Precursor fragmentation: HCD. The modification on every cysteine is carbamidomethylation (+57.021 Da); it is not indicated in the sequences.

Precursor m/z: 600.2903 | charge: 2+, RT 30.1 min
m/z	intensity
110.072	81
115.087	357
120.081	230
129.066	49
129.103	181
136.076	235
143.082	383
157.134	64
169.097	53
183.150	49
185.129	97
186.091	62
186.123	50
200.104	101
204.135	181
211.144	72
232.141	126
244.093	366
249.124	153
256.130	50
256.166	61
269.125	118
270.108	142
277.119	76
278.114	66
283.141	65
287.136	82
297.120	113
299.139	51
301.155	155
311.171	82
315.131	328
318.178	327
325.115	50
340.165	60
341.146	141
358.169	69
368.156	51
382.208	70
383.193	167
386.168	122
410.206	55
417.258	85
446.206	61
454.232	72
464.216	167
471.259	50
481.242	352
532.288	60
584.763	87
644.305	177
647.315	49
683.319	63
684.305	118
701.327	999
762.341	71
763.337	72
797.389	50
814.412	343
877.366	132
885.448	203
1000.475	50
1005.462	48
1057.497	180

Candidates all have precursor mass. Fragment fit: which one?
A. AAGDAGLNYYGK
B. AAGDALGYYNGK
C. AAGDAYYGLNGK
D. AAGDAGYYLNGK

The answer is B.

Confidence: almost certain
Peak identities: 115.087 a2 | 129.066 int AG | 129.103 y1-H2O | 136.076 Y immonium | 143.082 b2 | 157.134 int AL-CO | 185.129 int AL | 186.123 y2-H2O | 200.104 b3 | 204.135 y2 | 244.093 int AGD | 278.114 int YN | 287.136 a4 | 297.120 b4-H2O | 301.155 y3-NH3 | 315.131 b4 | 318.178 y3 | 368.156 b5-H2O | 386.168 b5 | 464.216 y4-NH3 | 481.242 y4 | 644.305 y5 | 684.305 y6-NH3 | 701.327 y6 | 797.389 y7-NH3 | 814.412 y7 | 885.448 y8 | 1000.475 y9 | 1057.497 y10